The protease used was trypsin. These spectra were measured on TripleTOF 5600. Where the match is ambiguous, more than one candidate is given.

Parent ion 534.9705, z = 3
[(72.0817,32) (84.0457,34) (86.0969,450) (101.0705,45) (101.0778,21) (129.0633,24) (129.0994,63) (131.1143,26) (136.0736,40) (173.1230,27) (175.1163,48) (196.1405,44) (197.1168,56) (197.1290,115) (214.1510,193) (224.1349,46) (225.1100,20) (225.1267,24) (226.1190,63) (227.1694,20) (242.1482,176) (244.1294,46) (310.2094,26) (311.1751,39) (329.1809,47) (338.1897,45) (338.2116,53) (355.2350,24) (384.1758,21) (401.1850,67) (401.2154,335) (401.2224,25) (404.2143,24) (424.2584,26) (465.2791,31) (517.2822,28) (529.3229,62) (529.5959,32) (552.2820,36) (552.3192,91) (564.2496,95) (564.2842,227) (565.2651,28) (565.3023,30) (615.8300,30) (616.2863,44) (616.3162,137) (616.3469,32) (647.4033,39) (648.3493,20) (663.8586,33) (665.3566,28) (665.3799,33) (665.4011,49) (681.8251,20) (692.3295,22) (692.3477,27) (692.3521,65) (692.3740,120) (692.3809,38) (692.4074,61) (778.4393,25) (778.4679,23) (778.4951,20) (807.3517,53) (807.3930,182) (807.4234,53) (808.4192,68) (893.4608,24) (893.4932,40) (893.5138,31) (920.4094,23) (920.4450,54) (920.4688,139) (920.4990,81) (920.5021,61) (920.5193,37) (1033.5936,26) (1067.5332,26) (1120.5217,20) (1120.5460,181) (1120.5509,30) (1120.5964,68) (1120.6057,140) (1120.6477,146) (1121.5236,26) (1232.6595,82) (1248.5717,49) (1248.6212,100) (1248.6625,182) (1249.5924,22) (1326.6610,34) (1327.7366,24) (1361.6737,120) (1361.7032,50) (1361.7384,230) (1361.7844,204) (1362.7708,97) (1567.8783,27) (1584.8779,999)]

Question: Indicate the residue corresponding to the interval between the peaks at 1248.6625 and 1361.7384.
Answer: The distance between the peaks is 113.0759, which fits the residue mass of leucine or isoleucine (L/I), 113.0841.

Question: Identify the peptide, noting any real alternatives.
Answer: {"QILQSIIDKYPER": "secure, 99%"}

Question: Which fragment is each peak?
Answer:
- 175.1163: y1 +R
- 401.2154: y3 +PE
- 564.2842: y4 +Y
- 692.3740: y5 +K
- 807.3930: y6 +D
- 404.2143: y6 2+
- 920.4688: y7 +I
- 1033.5936: y8 +I
- 517.2822: y8 2+
- 1120.5964: y9 +S
- 1248.6625: y10 +Q
- 1361.7384: y11 +L
- 242.1482: b2 +QI
- 355.2350: b3 +L
- 384.1758: y3-NH3
- 338.1897: y5-NH3 2+
- 552.2820: y9-NH3 2+
- 615.8300: y10-H2O 2+
- 616.3162: y10-NH3 2+
- 224.1349: b2-H2O
- 225.1267: b2-NH3
- 338.2116: b3-NH3
- 465.2791: b4-H2O
- 552.3192: b5-H2O
- 665.4011: b6-H2O
- 778.4951: b7-H2O
- 893.5138: b8-H2O
- 101.0705: a1
- 214.1510: a2
- 244.1294: DK internal
- 311.1751: LQS-H2O internal
- 329.1809: LQS internal
- 84.0457: immonium E-H2O
- 86.0969: immonium L/I
- 136.0736: immonium Y